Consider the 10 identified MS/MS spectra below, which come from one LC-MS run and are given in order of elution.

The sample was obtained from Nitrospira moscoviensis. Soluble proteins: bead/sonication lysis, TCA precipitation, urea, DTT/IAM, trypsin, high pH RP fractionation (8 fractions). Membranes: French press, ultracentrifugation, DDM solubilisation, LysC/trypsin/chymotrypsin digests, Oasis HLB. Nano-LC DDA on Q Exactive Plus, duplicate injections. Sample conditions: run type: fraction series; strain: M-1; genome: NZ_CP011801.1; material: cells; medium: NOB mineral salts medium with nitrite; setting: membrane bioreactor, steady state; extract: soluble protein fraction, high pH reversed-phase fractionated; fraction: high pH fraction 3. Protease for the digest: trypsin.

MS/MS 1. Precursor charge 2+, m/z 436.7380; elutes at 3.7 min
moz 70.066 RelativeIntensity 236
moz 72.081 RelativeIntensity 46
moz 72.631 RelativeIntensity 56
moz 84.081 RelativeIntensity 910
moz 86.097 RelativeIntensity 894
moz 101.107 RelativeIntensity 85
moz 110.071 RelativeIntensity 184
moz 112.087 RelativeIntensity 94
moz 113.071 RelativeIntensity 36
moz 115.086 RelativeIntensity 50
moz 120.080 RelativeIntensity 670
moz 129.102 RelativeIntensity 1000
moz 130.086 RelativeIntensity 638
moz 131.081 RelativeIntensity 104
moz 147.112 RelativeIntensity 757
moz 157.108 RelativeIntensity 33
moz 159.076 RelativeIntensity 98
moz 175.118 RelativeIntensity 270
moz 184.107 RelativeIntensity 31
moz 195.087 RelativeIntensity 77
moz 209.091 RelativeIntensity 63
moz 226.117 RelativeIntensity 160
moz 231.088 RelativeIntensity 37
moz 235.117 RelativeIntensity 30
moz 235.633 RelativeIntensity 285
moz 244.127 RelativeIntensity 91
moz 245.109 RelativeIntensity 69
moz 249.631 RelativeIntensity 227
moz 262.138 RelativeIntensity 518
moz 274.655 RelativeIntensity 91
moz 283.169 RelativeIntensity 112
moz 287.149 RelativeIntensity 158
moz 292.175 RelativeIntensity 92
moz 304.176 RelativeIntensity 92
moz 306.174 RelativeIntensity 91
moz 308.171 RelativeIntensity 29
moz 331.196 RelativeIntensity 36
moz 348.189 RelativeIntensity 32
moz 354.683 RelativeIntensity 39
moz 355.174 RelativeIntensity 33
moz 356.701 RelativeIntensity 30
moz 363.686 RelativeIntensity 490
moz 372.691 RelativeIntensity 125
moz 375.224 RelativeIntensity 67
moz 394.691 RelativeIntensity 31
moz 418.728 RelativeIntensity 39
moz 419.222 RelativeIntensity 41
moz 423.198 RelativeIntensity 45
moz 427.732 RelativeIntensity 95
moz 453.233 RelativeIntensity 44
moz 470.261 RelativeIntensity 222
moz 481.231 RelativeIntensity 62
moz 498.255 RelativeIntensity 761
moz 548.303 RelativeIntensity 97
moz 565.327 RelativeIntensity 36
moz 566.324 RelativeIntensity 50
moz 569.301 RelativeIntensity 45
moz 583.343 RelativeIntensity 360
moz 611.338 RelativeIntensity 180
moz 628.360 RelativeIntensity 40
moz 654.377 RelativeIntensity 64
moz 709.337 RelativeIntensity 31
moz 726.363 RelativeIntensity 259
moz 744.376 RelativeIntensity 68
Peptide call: FRGHLDK
ID confidence: 95%
Alternative assignments: none close
Monoisotopic mass: 871.4664 Da
Matched peaks:
mz,ion
84.081,K-17 immonium
86.097,L/I immonium
101.107,K immonium
110.071,H immonium
112.087,R-17 immonium
120.080,F immonium
129.102,y1-18
130.086,y1-17
147.112,y1
195.087,internal-GH
244.127,y2-18
245.109,y2-17
249.631,b4^2
262.138,y2
287.149,b2-17
304.176,b2
306.174,b5^2
308.171,internal-GHL
354.683,b6-18^2
355.174,b6-17^2
363.686,b6^2
375.224,y3
423.198,internal-GHLD
427.732,prec-18^2
470.261,a4
481.231,b4-17
498.255,b4
569.301,y5
583.343,a5
611.338,b5
709.337,b6-17
726.363,b6

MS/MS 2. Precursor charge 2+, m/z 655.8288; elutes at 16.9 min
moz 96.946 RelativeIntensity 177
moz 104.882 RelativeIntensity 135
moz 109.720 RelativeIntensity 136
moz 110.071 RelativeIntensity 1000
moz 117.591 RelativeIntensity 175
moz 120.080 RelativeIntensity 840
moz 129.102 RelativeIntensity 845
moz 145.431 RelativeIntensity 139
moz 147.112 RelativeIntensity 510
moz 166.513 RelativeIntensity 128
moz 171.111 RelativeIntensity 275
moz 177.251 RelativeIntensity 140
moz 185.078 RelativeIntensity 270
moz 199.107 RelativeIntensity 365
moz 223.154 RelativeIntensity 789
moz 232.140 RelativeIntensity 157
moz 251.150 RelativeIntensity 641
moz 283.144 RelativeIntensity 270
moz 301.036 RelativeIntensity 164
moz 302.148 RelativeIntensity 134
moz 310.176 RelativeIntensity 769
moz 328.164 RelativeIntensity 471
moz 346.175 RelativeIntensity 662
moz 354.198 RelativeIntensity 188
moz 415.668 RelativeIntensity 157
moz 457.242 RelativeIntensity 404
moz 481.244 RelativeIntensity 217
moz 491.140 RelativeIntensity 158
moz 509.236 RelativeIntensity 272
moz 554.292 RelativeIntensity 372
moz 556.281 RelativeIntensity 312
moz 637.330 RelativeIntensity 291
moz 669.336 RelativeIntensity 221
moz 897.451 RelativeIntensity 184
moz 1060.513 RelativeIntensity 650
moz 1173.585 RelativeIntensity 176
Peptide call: HLYEVTQHAGR
ID confidence: 99%
Alternative assignments: none close
Monoisotopic mass: 1309.6527 Da
Matched peaks:
mz,ion
110.071,H immonium
223.154,a2
232.140,y2
251.150,b2
669.336,y6
897.451,y8
1060.513,y9

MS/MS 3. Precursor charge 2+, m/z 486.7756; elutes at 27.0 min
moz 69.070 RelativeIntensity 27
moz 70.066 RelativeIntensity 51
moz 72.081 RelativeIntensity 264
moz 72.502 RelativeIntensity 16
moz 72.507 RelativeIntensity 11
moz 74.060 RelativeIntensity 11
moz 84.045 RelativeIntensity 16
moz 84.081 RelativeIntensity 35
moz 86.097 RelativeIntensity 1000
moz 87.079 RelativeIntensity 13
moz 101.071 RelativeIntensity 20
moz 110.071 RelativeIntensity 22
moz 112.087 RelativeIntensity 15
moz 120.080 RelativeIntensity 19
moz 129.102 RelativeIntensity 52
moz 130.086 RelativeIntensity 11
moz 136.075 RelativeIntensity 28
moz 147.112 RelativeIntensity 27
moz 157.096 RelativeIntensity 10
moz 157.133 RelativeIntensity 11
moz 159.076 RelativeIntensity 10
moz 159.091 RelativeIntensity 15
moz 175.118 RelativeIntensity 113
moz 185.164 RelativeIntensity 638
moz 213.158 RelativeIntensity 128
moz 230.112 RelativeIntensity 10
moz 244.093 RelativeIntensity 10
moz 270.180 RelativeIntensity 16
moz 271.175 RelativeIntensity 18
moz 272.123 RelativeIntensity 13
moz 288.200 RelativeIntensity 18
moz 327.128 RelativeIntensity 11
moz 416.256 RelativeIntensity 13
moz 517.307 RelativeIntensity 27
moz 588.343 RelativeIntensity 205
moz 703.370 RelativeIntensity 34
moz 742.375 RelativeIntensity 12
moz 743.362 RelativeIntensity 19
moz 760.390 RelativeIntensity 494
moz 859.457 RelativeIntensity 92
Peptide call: IVGDATQLR
ID confidence: 99%
Alternative assignments: none close
Monoisotopic mass: 971.5400 Da
Matched peaks:
mz,ion
72.081,V immonium
74.060,T immonium
84.045,Q-17 immonium
86.097,L/I immonium
101.071,Q immonium
112.087,R-17 immonium
129.102,internal-VG-28
157.096,internal-VG
175.118,y1
185.164,a2
213.158,b2
230.112,internal-TQ
244.093,internal-GDA
270.180,b3
271.175,y2-17
272.123,internal-VGD
288.200,y2
416.256,y3
517.307,y4
588.343,y5
703.370,y6
742.375,y7-18
743.362,y7-17
760.390,y7
859.457,y8

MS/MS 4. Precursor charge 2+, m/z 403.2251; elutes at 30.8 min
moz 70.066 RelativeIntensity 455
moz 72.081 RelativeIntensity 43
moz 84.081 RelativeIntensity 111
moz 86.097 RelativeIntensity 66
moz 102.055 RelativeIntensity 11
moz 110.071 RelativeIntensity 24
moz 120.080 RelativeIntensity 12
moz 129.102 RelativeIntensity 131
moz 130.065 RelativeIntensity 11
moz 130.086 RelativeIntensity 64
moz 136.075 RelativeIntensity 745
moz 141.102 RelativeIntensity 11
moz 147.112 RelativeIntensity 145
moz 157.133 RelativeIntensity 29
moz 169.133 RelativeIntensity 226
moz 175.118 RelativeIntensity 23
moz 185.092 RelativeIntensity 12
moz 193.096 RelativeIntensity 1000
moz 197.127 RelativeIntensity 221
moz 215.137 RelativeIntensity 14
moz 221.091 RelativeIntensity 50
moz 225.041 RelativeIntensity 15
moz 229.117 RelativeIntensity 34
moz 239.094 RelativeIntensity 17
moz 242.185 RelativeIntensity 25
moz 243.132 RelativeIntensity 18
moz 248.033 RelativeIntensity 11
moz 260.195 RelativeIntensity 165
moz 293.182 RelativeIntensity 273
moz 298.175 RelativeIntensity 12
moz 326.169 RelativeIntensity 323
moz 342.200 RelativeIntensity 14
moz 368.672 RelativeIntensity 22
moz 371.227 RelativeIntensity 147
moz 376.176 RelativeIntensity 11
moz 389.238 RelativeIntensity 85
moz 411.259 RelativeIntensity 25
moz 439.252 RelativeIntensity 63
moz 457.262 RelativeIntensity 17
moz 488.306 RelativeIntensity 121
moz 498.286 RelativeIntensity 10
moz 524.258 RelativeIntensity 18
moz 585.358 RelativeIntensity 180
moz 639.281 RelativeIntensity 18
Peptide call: GYPVELK
ID confidence: 99%
Alternative assignments: none close
Monoisotopic mass: 804.4382 Da
Matched peaks:
mz,ion
70.066,P immonium
72.081,V immonium
84.081,K-17 immonium
86.097,L/I immonium
102.055,E immonium
129.102,y1-18
130.086,y1-17
136.075,Y immonium
147.112,y1
169.133,internal-PV-28
193.096,a2
197.127,internal-PV
215.137,internal-EL-28
221.091,b2
229.117,internal-VE
242.185,y2-18
243.132,internal-EL
260.195,y2
293.182,y5^2
326.169,internal-PVE
342.200,internal-VEL
371.227,y3-18
389.238,y3
439.252,internal-PVEL
488.306,y4
585.358,y5

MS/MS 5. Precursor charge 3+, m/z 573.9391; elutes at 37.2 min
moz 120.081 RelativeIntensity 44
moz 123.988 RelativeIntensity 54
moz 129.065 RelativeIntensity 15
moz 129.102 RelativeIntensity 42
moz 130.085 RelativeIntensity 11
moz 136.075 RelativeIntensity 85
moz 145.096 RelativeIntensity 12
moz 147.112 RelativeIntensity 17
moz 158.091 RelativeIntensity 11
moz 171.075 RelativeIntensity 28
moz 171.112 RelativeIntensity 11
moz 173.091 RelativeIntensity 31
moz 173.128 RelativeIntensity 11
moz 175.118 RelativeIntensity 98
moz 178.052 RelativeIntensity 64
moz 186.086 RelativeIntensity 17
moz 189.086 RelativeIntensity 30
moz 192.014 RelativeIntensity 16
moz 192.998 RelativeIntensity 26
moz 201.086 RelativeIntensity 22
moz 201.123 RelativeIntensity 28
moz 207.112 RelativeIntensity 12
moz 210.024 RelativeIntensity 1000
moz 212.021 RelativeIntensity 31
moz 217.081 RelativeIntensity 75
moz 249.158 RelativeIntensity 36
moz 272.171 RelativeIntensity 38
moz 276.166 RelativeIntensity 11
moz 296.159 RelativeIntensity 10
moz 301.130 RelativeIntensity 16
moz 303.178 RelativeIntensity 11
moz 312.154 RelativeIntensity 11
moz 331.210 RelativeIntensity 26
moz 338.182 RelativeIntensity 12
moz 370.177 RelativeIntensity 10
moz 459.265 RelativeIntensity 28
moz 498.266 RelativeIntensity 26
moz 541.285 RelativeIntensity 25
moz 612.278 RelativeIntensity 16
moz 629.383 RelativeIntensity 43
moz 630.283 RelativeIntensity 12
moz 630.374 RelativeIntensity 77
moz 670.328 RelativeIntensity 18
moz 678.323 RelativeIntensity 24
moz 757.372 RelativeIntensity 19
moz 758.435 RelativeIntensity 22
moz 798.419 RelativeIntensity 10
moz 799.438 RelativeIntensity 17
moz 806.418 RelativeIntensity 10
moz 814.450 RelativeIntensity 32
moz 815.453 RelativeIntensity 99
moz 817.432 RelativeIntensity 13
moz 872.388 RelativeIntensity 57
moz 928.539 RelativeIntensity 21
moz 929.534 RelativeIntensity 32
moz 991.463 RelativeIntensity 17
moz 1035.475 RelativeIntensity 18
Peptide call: HYEVTVSSFETHQR
ID confidence: 90%
Alternative assignments: none close
Monoisotopic mass: 1718.8012 Da
Matched peaks:
mz,ion
120.081,F immonium
136.075,Y immonium
158.091,y1-17
175.118,y1
301.130,b2
303.178,y2
541.285,y4
612.278,b5-18
630.283,b5
670.328,y5
991.463,y8

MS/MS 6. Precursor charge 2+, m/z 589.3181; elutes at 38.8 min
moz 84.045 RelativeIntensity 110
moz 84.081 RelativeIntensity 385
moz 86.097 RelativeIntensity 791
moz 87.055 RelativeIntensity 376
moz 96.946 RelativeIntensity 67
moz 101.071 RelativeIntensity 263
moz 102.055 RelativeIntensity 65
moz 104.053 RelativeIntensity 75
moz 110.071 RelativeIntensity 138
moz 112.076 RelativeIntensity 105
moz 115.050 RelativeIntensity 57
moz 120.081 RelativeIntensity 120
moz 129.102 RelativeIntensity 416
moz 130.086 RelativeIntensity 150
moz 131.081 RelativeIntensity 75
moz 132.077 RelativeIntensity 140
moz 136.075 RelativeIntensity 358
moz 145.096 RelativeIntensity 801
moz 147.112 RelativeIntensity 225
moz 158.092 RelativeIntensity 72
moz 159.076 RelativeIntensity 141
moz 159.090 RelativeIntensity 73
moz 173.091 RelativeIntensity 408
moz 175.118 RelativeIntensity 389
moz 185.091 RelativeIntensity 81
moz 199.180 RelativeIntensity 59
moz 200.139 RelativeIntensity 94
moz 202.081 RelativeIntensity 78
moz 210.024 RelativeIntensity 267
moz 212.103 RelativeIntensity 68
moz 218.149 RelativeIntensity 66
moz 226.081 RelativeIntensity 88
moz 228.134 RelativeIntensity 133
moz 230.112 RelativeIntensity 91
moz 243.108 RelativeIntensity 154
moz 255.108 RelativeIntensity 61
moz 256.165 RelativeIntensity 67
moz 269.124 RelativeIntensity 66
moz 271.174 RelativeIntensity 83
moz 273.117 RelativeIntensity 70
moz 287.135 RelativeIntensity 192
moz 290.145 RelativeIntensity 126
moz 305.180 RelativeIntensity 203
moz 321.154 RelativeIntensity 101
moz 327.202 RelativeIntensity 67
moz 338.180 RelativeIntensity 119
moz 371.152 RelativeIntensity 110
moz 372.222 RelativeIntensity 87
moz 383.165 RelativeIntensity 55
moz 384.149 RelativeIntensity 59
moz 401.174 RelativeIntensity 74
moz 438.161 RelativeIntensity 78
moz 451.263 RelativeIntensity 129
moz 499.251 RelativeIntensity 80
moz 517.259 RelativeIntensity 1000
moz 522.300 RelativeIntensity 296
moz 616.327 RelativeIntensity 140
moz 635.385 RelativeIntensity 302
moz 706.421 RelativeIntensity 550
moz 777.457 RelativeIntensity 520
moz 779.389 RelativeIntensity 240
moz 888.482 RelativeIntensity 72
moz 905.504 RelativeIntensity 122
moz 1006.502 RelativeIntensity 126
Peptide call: ASNQAALALYR
ID confidence: 99%
Alternative assignments: none close
Monoisotopic mass: 1176.6251 Da
Matched peaks:
mz,ion
84.045,Q-17 immonium
86.097,L/I immonium
87.055,N immonium
101.071,Q immonium
131.081,a2
136.075,Y immonium
158.092,y1-17
159.076,b2
175.118,y1
255.108,b3-18
256.165,internal-AAL
273.117,b3
321.154,y2-17
327.202,internal-AALA
338.180,y2
383.165,b4-18
384.149,b4-17
401.174,b4
451.263,y3
522.300,y4
635.385,y5
706.421,y6
777.457,y7
888.482,y8-17
905.504,y8
Further peaks fit a co-eluting peptide: TAGGIYVPDSAK [z=2] - y1 147.112, b2 173.091, y2 218.149, b3 230.112, b4 287.135, y3 305.180, y5 517.259, y6 616.327, y7 779.389

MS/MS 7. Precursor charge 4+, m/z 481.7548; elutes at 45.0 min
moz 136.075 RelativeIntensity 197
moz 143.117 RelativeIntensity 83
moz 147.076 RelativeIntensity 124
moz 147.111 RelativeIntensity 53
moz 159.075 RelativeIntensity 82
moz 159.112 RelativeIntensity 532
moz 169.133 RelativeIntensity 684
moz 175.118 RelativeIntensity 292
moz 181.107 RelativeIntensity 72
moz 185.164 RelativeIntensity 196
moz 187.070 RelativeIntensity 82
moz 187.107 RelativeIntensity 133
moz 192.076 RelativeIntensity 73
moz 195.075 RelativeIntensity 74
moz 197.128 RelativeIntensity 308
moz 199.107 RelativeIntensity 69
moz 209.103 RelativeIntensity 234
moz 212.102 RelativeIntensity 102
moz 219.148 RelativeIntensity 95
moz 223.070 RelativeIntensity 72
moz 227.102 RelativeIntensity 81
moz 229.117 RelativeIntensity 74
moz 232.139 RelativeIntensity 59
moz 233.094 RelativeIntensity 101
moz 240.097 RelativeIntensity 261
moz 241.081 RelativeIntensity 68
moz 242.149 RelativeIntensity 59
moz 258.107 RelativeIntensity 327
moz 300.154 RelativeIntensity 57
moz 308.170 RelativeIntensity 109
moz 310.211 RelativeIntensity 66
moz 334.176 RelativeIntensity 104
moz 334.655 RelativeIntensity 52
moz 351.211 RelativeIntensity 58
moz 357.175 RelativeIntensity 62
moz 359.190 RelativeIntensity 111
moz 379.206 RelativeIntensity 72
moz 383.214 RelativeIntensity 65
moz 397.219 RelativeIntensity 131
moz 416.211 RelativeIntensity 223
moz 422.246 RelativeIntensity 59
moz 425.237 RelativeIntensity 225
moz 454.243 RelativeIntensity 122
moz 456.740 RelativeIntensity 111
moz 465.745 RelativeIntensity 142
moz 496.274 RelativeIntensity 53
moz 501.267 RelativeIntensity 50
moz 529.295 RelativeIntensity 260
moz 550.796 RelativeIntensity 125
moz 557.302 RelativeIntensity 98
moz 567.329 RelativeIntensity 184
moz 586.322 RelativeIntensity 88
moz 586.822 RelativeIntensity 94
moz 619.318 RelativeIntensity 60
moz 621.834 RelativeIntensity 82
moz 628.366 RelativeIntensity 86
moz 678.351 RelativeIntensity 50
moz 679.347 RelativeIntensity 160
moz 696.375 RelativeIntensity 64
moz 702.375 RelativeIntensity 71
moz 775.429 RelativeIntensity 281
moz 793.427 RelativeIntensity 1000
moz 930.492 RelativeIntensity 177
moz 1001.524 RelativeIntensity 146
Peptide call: EQPVLDAAVAHPELAAHR
ID confidence: 99%
Alternative assignments: none close
Monoisotopic mass: 1922.9963 Da
Matched peaks:
mz,ion
159.075,internal-DA-28
169.133,internal-PV-28
175.118,y1
181.107,internal-AH-28
187.070,internal-DA
197.128,internal-PV
199.107,internal-PE-28
209.103,internal-AH
227.102,internal-PE
229.117,internal-LD
240.097,b2-18
241.081,b2-17
242.149,internal-AAV
258.107,b2
300.154,internal-LDA
308.170,internal-VAH
310.211,internal-PVL
357.175,internal-DAAV
379.206,internal-AVAH
383.214,y3
397.219,y7^2
425.237,internal-PVLD
454.243,y4
456.740,y8-18^2
465.745,y8^2
496.274,internal-PVLDA
501.267,y9^2
550.796,y10^2
567.329,y5
586.322,y11^2
586.822,y11^2 isotope
619.318,internal-PELAAH
621.834,y12^2
679.347,b13^2
696.375,y6
775.429,y7-18
793.427,y7
930.492,y8
1001.524,y9

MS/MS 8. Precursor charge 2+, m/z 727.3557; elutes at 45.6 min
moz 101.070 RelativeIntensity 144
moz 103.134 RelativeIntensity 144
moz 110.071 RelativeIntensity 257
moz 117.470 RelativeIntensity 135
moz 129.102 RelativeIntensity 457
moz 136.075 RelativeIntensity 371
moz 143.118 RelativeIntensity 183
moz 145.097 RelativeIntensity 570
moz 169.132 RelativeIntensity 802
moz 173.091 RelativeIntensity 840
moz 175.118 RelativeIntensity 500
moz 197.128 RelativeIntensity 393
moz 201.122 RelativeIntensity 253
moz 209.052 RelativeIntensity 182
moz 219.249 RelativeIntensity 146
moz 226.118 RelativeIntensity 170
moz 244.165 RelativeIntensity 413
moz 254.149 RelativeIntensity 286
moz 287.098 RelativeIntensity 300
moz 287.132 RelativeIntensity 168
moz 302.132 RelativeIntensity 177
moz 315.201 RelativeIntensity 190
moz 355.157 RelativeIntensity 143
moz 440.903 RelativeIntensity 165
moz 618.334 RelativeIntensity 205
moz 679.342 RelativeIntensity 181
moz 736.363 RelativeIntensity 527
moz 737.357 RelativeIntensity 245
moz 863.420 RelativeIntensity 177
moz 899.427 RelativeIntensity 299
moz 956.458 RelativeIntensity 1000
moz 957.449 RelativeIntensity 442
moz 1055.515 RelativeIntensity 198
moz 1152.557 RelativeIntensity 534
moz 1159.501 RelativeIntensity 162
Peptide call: TAEPVGYGVNGSFR
ID confidence: 99%
Alternative assignments: none close
Monoisotopic mass: 1452.6997 Da
Matched peaks:
mz,ion
136.075,Y immonium
145.097,a2
169.132,internal-PV-28
173.091,b2
175.118,y1
197.128,internal-PV
254.149,internal-PVG
302.132,b3
679.342,y6
736.363,y7
899.427,y8
956.458,y9
1055.515,y10
1152.557,y11

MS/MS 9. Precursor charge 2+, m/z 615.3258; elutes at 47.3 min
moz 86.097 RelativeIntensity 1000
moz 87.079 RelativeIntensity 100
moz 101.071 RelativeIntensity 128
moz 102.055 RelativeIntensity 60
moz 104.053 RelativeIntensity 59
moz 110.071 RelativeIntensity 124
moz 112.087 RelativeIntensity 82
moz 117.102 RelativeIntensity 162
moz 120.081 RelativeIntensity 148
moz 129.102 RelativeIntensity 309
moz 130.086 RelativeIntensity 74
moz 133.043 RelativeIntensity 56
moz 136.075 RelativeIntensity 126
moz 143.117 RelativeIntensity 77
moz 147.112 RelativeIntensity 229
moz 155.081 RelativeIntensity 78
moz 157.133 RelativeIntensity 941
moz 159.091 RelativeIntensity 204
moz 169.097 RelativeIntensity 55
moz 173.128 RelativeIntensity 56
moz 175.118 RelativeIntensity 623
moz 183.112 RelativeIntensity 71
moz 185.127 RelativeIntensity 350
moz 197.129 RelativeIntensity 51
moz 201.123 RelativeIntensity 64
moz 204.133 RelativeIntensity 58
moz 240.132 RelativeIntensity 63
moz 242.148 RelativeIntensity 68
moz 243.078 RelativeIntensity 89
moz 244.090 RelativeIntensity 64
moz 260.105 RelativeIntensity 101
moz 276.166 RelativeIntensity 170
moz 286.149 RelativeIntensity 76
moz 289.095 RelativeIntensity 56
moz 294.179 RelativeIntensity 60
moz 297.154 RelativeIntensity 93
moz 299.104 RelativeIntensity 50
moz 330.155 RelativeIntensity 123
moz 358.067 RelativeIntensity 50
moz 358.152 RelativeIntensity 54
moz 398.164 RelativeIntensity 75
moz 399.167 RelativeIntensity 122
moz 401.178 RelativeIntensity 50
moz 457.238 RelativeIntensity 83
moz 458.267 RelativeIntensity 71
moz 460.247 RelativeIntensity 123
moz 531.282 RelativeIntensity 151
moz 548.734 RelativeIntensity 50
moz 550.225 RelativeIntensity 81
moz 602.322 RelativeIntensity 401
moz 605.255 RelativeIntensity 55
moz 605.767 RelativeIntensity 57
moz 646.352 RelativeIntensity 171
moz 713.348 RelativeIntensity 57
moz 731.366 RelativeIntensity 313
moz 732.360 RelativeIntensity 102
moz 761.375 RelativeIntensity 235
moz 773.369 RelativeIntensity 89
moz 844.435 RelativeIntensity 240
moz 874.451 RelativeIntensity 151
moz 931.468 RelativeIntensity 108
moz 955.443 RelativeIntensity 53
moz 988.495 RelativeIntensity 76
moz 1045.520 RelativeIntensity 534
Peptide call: ALGGSLEAAGIDR
ID confidence: 99%
Alternative assignments: none close
Monoisotopic mass: 1228.6412 Da
Matched peaks:
mz,ion
86.097,L/I immonium
102.055,E immonium
112.087,R-17 immonium
157.133,a2
173.128,internal-SL-28
175.118,y1
183.112,internal-SL-18
185.127,b2
201.123,internal-SL
242.148,b3
457.238,y9-18^2
460.247,y4
531.282,y5
602.322,y6
713.348,y7-18
731.366,y7
844.435,y8
931.468,y9
988.495,y10
1045.520,y11

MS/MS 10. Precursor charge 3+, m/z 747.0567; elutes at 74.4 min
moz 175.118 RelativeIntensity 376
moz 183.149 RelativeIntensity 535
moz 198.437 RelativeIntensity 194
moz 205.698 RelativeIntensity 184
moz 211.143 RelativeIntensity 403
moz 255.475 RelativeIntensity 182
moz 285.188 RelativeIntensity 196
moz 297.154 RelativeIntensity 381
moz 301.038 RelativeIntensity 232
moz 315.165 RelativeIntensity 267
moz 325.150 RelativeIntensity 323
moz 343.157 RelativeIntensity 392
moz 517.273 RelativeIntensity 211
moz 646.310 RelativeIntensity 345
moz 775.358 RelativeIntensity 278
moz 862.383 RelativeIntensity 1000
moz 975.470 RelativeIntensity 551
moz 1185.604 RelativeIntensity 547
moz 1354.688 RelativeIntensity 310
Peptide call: EGGVVIINSGQPLLSEEDVQR
ID confidence: 90%
Alternative assignments: none close
Monoisotopic mass: 2238.1492 Da
Matched peaks:
mz,ion
175.118,y1
183.149,internal-PL-28
211.143,internal-PL
315.165,a4
325.150,b4-18
343.157,b4
517.273,y4
646.310,y5
775.358,y6
862.383,y7
975.470,y8
1185.604,y10